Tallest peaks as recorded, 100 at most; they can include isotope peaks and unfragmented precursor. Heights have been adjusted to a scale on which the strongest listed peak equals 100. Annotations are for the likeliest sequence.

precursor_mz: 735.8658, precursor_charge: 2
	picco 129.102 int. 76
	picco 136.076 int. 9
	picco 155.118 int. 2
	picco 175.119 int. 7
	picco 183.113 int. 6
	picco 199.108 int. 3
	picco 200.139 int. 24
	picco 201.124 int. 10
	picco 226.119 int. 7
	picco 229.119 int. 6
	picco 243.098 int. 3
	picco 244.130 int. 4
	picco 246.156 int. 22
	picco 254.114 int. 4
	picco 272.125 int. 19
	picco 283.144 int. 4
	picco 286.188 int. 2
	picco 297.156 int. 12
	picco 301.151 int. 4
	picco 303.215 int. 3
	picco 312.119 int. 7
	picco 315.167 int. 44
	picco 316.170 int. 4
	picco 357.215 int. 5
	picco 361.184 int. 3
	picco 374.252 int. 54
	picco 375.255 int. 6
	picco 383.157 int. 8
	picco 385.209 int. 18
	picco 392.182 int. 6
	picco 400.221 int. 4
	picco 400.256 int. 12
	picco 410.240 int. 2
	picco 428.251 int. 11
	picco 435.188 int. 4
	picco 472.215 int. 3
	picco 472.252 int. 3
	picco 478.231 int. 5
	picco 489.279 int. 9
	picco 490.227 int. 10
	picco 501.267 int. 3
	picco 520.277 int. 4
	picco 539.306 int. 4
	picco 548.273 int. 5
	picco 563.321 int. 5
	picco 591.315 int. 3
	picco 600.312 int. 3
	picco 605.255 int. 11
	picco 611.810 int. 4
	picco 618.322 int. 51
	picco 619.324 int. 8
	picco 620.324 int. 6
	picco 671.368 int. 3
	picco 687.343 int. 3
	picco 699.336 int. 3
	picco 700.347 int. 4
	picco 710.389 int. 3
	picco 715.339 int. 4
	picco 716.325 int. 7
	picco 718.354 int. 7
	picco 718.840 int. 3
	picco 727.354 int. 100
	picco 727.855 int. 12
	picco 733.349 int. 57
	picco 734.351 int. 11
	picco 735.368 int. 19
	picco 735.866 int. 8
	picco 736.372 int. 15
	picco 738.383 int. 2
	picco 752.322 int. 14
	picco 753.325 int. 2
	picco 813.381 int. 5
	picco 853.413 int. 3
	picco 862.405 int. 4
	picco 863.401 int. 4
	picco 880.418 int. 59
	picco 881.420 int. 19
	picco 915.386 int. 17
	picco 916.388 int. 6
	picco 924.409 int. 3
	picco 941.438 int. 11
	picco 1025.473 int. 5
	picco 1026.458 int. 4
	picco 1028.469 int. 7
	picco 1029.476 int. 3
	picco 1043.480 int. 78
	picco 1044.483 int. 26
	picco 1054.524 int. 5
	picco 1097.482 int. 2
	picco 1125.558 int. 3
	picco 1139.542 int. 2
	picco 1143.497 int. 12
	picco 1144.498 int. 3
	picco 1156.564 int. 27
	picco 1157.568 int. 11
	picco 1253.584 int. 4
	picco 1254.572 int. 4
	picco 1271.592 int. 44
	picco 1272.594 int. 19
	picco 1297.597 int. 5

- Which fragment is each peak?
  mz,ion
129.102,y1-H2O+
136.076,immonium Y
183.113,b2-NH3+
200.139,b2+
201.124,int. DI-CO
229.119,int. DI
244.130,int. KD
286.188,y2-NH3+
297.156,b3-H2O+
303.215,y2+
315.167,b3+
316.170,b3+ isotope
357.215,int. KDI
361.184,b6-NH3++
374.252,y3+
375.255,y3+ isotope
392.182,int. DIY
400.256,a4+
410.240,b4-H2O+
428.251,b4+
472.215,int. EDAR
472.252,y4-NH3+
489.279,y4+
520.277,int. KDIY
563.321,a5+
591.315,b5+
600.312,y5-H2O+
618.322,y5+
619.324,y5+ isotope
620.324,y5+ 2nd isotope
700.347,y11++
710.389,a6+
715.339,y6-H2O+
716.325,y6-NH3+
727.354,precursor-NH3++
727.855,precursor-NH3++ isotope
733.349,y6+
734.351,y6+ isotope
735.866,precursor++
738.383,b6+
853.413,b7+
862.405,y7-H2O+
863.401,y7-H2O+ isotope
880.418,y7+
881.420,y7+ isotope
1025.473,y8-H2O+
1026.458,y8-NH3+
1043.480,y8+
1044.483,y8+ isotope
1097.482,b9+
1139.542,y9-NH3+
1156.564,y9+
1157.568,y9+ isotope
1253.584,y10-H2O+
1254.572,y10-NH3+
1271.592,y10+
1272.594,y10+ isotope

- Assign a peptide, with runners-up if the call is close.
  1) AKDIYFN[+0.9840]EDARK, 99%

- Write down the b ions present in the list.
  b2, b3, b4, b5, b6, b7 and b9.